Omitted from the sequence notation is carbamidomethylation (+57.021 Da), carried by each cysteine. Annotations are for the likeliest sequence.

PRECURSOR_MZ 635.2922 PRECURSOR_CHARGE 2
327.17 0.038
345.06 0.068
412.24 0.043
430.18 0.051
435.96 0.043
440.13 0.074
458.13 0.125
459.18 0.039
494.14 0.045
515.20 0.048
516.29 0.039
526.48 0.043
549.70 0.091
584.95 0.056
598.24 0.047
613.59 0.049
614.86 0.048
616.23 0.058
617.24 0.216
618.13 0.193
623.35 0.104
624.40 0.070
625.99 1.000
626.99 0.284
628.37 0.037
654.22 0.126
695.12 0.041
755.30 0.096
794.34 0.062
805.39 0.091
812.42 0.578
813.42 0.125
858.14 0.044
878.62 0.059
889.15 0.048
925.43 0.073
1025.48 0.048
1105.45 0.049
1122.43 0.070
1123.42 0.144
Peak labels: b4-H2O at 327.17 | b4 at 345.06 | a5 at 430.18 | b5-H2O at 440.13 | b5 at 458.13 | b5 isotope at 459.18 | y4 at 494.14 | b6 at 515.20 | b7-H2O at 598.24 | b7 at 616.23 | parent-H2O 2+ at 625.99 | y5 at 654.22 | y6 at 755.30 | y7-H2O at 794.34 | y7 at 812.42 | y7 isotope at 813.42 | y8 at 925.43 | b11-H2O at 1105.45 | b11 at 1123.42
Peptide: GGDDLGTCTFVK [confident]
Modified residues: only the fixed ones
Calculated mass: 1268.5707 Da
Precursor mass error: -0.7 ppm
Share of listed intensity explained: 62%
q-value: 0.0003
Neutral mass: 1268.570 Da

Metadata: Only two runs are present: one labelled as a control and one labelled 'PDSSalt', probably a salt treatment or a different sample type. Digestion of the proteins employed trypsin. How were the ions fragmented? By CID. Fragments were measured at unit resolution, so match them within 0.5 m/z.